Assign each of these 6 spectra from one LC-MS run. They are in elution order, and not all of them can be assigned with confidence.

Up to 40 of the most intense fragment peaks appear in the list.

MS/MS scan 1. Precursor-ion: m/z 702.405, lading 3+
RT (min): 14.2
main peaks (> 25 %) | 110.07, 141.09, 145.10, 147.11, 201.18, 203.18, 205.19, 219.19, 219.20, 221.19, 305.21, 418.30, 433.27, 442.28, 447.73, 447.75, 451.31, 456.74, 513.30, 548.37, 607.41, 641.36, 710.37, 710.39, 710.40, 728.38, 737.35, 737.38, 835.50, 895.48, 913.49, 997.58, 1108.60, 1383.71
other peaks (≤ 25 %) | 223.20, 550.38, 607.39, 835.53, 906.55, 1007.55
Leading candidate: (itraq8)-HAGASPSITAADLGVK(itraq8) via the M+2 peak (very high, 99%)
Calculated mass: 2102.1945 Da
Bonds covered: 11 of 15
Peaks accounted for:
| m/z | ion |
|---|---|
| 110.07 | imm H |
| 305.21 | intact tag |
| 442.28 | b1 |
| 447.75 | b7-18^2+ |
| 451.31 | y1 |
| 456.74 | b7^2+ |
| 513.30 | b2 |
| 550.38 | y2 |
| 607.41 | y3 |
| 641.36 | b4 |
| 710.39 | b5-18 |
| 728.38 | b5 |
| 835.53 | y5 |
| 906.55 | y6 |
| 1007.55 | b8-18 |
| 1108.60 | b9-18 |
| 1383.71 | b12 |

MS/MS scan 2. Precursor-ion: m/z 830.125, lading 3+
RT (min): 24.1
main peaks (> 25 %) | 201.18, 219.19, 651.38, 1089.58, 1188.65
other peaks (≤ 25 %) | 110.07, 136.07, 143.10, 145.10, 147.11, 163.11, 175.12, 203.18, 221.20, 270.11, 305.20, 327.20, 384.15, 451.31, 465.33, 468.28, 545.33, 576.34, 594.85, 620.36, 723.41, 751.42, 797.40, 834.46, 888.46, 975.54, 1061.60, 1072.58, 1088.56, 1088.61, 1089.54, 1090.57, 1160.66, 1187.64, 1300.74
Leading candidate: (itraq8)-RN(deam)GQTLNVLVSYDANSK(itraq8) (moderate, 65%)
Peaks accounted for:
| m/z | ion |
|---|---|
| 136.07 | imm Y |
| 451.31 | y1 |
| 576.34 | b2 |
| 594.85 | b8^2+ |
| 651.38 | b9^2+ |
| 975.54 | b6 |
| 1061.60 | a7 |
| 1072.58 | b7-17 |
| 1088.56 | y7 |
| 1089.58 | b7 |
| 1160.66 | a8 |
| 1187.64 | y8 |
| 1188.65 | b8 |

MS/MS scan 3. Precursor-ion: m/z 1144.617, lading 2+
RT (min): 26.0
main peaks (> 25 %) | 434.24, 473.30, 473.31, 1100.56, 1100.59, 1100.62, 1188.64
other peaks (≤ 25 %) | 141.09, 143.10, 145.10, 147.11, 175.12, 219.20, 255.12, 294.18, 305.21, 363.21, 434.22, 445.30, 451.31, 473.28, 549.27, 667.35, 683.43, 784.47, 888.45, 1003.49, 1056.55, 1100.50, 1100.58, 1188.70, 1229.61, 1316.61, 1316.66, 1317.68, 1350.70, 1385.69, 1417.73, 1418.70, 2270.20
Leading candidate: (itraq8)-PAPLTSTSEPPPLFDGTTR (high, 90%)
Calculated mass: 2287.2003 Da
Bonds covered: 7 of 18
Peaks accounted for:
| m/z | ion |
|---|---|
| 305.21 | intact tag |
| 434.24 | y4 |
| 445.30 | a2 |
| 473.30 | b2 |
| 549.27 | y5 |
| 667.35 | PPPLFD internal |
| 683.43 | b4 |
| 888.45 | y8-18 |
| 1100.58 | y10 |
| 1188.64 | b9 |
| 1229.61 | y11 |
| 1316.66 | y12 |

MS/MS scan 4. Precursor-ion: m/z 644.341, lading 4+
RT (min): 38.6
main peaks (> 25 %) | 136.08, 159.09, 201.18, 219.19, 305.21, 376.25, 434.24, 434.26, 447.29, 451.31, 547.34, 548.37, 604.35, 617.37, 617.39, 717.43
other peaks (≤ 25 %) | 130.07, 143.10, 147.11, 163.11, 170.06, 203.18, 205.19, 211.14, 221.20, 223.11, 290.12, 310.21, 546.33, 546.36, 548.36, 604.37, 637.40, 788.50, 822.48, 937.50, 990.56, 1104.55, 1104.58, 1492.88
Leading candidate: (itraq8)-EIGLASNN(deam)IGSYIN(deam)GQWK(itraq8) (low, 45%); (itraq8)-EIGLASN(deam)NIGSYIN(deam)GQWK(itraq8) (low, 45%)
Same sequence; the site is what is uncertain.
Peaks accounted for under the best match:
| m/z | ion |
|---|---|
| 136.08 | imm Y |
| 159.09 | imm W |
| 305.21 | intact tag |
| 434.26 | b1 |
| 451.31 | y1 |
| 547.34 | b2 |
| 604.35 | b3 |
| 637.40 | y2 |
| 788.50 | b5 |
| 822.48 | y4 |
| 937.50 | y5 |
| 1104.58 | b8 |

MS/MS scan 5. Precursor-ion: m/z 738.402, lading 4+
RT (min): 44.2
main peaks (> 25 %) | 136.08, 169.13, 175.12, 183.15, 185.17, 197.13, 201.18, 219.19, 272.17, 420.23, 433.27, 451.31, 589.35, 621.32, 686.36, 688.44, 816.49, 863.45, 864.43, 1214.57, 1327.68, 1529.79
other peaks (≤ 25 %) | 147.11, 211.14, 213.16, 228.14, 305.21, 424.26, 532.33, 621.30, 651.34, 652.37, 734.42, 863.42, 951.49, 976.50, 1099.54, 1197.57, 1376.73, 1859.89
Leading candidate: (itraq8)-QVGVQVADPVVQVLN(deam)GQEVEVWPR (high, 90%)
Calculated mass: 2949.5867 Da
Bonds covered: 10 of 23
Peaks accounted for:
| m/z | ion |
|---|---|
| 175.12 | y1 |
| 272.17 | y2 |
| 305.21 | intact tag |
| 433.27 | b1 |
| 589.35 | b3 |
| 686.36 | y5 |
| 688.44 | b4 |
| 816.49 | b5 |
| 1099.54 | y9 |
| 1197.57 | y10-17 |
| 1214.57 | y10 |
| 1327.68 | y11 |

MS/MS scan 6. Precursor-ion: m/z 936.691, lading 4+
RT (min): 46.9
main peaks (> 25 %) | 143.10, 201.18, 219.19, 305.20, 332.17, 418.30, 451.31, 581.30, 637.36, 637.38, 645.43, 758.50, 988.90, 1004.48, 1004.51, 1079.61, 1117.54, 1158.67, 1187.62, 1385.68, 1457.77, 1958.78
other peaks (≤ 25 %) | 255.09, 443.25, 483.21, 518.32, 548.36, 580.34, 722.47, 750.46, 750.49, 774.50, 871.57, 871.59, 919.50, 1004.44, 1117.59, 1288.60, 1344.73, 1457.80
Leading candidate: (itraq8)-FQFHDC(cam)FVN(deam)GC(cam)DGSMLLDDTPTMLGEK(itraq8) (moderate, 70%); (itraq8)-FQFHDC(cam)FVNGC(cam)DGSMLLDDTPTMLGEK(itraq8) via the M+1 peak (very low, 10%)
The extra dalton could be deamidation or an isotope peak.
Peaks accounted for under the best match:
| m/z | ion |
|---|---|
| 451.31 | y1 |
| 580.34 | b2 |
| 637.38 | y3 |
| 750.46 | y4 |
| 988.90 | b14^2+ |
| 1079.61 | y7 |
| 1385.68 | b8 |
| 1958.78 | b14-18 |

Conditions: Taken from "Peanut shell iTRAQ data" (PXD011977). Sample origin: Arachis hypogaea. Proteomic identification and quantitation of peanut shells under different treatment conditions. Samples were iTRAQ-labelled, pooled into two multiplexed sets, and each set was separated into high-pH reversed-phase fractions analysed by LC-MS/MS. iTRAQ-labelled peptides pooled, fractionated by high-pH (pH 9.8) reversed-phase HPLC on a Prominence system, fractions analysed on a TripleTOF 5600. The sample: run type: fraction series; material: shell; extract: high-pH reversed-phase peptide fraction; itraq channels: mixed treatment conditions. The protease used was trypsin. The mass spectrometer used for acquisition was TripleTOF 5600.